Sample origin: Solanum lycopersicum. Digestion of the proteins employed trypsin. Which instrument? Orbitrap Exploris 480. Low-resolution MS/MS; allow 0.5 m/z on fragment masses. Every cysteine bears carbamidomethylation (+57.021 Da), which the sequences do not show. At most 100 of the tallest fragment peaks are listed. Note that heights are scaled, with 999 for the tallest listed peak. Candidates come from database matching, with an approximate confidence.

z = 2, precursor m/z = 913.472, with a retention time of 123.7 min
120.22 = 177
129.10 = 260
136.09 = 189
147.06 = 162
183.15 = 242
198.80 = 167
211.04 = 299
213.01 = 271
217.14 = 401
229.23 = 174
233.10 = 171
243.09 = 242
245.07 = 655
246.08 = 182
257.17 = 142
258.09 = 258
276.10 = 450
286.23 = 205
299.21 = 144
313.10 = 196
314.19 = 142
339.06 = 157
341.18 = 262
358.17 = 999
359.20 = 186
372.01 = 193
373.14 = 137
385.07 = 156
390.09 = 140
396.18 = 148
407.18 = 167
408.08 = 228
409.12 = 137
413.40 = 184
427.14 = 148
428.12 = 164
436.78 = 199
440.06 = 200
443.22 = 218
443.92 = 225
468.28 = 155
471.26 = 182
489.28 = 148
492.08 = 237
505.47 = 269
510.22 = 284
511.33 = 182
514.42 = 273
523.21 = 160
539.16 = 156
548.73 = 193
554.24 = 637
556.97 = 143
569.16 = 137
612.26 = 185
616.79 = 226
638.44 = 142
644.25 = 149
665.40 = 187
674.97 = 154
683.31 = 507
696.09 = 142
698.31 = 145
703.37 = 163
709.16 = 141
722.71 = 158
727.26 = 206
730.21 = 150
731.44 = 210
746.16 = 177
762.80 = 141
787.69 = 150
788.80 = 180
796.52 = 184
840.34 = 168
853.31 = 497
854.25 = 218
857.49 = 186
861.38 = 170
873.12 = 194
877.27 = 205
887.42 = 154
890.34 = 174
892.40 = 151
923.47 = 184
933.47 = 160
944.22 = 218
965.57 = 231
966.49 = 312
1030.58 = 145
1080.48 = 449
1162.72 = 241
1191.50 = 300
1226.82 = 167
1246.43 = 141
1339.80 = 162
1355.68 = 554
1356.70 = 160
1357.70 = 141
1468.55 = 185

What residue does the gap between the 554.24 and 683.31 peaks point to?
A residue mass of 129.04, that of glutamate (E), matches the observed gap of 129.07.

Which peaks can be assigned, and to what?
[(147.06, "y1"), (276.10, "y2"), (554.24, "y4"), (683.31, "y5"), (853.31, "y7"), (427.14, "y7(2+)"), (966.49, "y8"), (1080.48, "y9"), (1355.68, "y11"), (211.04, "b2"), (358.17, "b3"), (471.26, "b4"), (1030.58, "b9"), (129.10, "y1-18"), (258.09, "y2-18"), (1191.50, "y10-17"), (183.15, "a2"), (443.22, "a4"), (136.09, "imm Y"), (359.20, "b3 iso1"), (854.25, "y7 iso1"), (1356.70, "y11 iso1")]

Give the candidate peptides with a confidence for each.
- LPFIFQNLGLEYDEK: confident

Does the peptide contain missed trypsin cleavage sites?
Zero missed sites.